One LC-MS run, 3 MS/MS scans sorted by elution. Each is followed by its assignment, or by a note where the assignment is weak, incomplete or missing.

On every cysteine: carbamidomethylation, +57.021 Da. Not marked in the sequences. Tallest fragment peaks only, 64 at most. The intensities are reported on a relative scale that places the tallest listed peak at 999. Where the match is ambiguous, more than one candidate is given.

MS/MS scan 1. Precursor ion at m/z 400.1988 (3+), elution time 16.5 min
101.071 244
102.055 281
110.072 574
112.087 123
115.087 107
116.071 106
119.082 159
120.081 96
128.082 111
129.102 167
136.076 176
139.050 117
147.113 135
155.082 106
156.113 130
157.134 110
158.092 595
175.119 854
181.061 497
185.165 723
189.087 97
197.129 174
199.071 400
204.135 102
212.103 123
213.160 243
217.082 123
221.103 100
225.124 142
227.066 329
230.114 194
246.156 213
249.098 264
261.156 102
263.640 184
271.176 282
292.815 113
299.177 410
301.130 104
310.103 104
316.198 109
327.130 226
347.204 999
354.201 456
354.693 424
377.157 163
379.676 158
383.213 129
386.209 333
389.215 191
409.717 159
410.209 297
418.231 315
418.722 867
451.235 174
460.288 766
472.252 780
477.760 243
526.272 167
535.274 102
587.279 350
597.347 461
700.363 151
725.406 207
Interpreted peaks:
347.204 y3+
418.722 y7-NH3++
175.119 y1+
460.288 y4+
158.092 y1-NH3+
110.072 immonium H
597.347 y5+
354.201 y6-H2O++
354.693 y6-NH3++
299.177 y5++
227.066 b2-H2O+
418.231 y7-H2O++
102.055 a1+
101.071 immonium Q
477.760 y8++
246.156 y2+
725.406 y6+
230.114 TQ internal
526.272 y9-H2O++
112.087 immonium R-NH3
217.082 a2+
212.103 TQ-H2O internal
535.274 y9++
Best candidate: EN(+0.98)TQQHITAR
Assignment confidence: 0.85
Also possible: ENTQ(+0.98)QHITAR (0.15)
Error: +0.6 ppm; Share of listed intensity explained: 52%; Bond coverage: 8 of 9

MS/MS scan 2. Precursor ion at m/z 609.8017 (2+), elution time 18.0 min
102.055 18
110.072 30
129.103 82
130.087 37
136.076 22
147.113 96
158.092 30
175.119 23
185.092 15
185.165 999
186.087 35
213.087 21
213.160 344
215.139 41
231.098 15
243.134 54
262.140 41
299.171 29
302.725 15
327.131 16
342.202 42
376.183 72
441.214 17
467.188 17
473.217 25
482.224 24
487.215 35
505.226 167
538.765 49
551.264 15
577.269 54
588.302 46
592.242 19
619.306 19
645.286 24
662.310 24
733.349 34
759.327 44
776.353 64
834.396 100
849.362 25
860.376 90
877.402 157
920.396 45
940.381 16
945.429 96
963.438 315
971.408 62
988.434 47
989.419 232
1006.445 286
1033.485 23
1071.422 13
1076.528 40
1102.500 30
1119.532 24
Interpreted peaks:
185.165 a2+
213.160 b2+
1006.445 y8+
989.419 y8-NH3+
505.226 y4+
877.402 y7+
147.113 y1+
860.376 y7-NH3+
129.103 y1-H2O+
376.183 y3+
776.353 y6+
243.134 IE internal
988.434 y8-H2O+
759.327 y6-NH3+
342.202 b3+
262.140 y2+
215.139 IE-CO internal
130.087 y1-NH3+
487.215 y4-H2O+
1102.500 y9-NH3+
1119.532 y9+
662.310 y5+
645.286 y5-NH3+
213.087 ET-H2O internal
102.055 immonium E
231.098 ET internal
551.264 y9-H2O++
Best candidate: VIETNR(+0.98)ENDK
Assignment confidence: 0.85
Also possible: VIETNREN(+0.98)DK (0.10)
Error: +0.0 ppm; Share of listed intensity explained: 71%; Bond coverage: 9 of 9

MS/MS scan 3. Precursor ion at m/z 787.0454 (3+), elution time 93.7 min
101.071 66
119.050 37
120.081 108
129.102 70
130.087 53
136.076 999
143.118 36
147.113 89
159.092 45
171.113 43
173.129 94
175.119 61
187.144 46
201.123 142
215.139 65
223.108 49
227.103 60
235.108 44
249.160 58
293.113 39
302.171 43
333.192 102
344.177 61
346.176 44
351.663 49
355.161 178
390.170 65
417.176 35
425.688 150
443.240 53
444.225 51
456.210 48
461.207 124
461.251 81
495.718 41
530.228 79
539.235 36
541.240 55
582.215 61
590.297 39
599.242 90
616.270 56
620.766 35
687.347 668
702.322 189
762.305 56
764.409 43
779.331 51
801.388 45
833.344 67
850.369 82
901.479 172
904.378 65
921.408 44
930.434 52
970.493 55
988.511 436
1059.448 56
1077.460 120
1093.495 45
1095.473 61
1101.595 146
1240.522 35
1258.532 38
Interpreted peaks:
136.076 immonium Y
687.347 y5+
988.511 y8+
355.161 PEQ internal
901.479 y7+
425.688 b7++
1101.595 y9+
201.123 LS internal
461.207 b8++
1077.460 b10-H2O+
333.192 y2+
173.129 LS-CO internal
599.242 b5-NH3+
147.113 y1+
850.369 b7+
461.251 y3+
129.102 y1-H2O+
833.344 b7-NH3+
101.071 immonium Q
390.170 b6++
215.139 LT internal
904.378 b8-NH3+
344.177 y5++
1095.473 b10+
227.103 PE internal
616.270 b5+
762.305 b6-NH3+
541.240 PEQW internal
970.493 y8-H2O+
130.087 y1-NH3+
443.240 y3-H2O+
779.331 b6+
444.225 y3-NH3+
456.210 TPEQ internal
187.144 LT-CO internal
159.092 immonium W
921.408 b8+
235.108 YA internal
302.171 SLT internal
495.718 b9-H2O++
590.297 y4+
1258.532 b11+
539.235 b10-H2O++
1240.522 b11-H2O+
620.766 b11-H2O++
417.176 b7-NH3++
Best candidate: (+43.01)-QSN(+0.98)NKYAASSYLSLTPEQWK
Assignment confidence: 0.55
Also possible: (+43.01)-QSNN(+0.98)KYAASSYLSLTPEQWK (0.40)

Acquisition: The sample was prepared from Homo sapiens. Recorded for this sample: material: saliva; clinical group: healthy; fraction: 1. For digestion, trypsin was used. These are HCD spectra.